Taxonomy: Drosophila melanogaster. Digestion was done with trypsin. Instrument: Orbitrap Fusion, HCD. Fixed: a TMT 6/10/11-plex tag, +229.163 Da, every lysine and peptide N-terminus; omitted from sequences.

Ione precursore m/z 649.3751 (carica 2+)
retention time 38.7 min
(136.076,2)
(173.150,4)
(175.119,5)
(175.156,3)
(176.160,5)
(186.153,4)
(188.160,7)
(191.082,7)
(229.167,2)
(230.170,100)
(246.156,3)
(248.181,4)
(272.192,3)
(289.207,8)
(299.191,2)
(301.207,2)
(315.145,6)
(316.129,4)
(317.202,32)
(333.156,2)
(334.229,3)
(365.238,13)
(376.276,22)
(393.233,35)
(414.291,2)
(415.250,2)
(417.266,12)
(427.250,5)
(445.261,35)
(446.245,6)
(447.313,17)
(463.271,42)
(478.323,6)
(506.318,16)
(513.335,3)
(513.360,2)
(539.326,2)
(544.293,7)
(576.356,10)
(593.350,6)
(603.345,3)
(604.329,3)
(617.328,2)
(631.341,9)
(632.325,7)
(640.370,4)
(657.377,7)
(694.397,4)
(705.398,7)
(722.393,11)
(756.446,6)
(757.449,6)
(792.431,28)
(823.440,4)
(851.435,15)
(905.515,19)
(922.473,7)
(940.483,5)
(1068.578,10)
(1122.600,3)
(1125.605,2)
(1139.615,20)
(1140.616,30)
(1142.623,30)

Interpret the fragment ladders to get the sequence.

The precursor ion (m/z 649.3751, charge 2+) has a neutral mass of 1296.736 Da.

y ladder as read from the C-terminus, with water plus a proton (19.018) as the base:
y1 376.276: +357.258 = K(+229.16)
y2 447.313: +71.037 = A
y3 576.356: +129.043 = E
y4 705.398: +129.042 = E
y5 792.431: +87.033 = S
y6 905.515: +113.084 = L/I
From the end of the y ladder to the whole peptide (MH+): 392.23 = Y with the terminal +229.16

b series, read from the N-terminus, beginning at a proton (1.007):
b1 393.233: +392.226 = Y with the terminal +229.16
b2 506.318: +113.085 = L/I
b3 593.350: +87.032 = S
b4 722.393: +129.043 = E
b5 851.435: +129.042 = E
b6 922.473: +71.038 = A
Difference between MH+ less water and the last b ion: 357.26 = K(+229.16)

Calculated mass 1296.733 Da; matched peptide YISEEAK. The steps do not tell L from I, so the letters chosen there are not shown by the ladders.

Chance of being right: 99%
Explained peaks: imm Y 136.076, cleaved tag 230.170, a_1 365.238, y_1 376.276, b_1 393.233, y_2 447.313, a_2 478.323, b_2 506.318, y_3 576.356, b_3 593.350, p-H2O²⁺ 640.370, a_4 694.397, y_4 705.398, b_4 722.393, y_5 792.431, a_5 823.440, b_5 851.435, y_6 905.515, b_6 922.473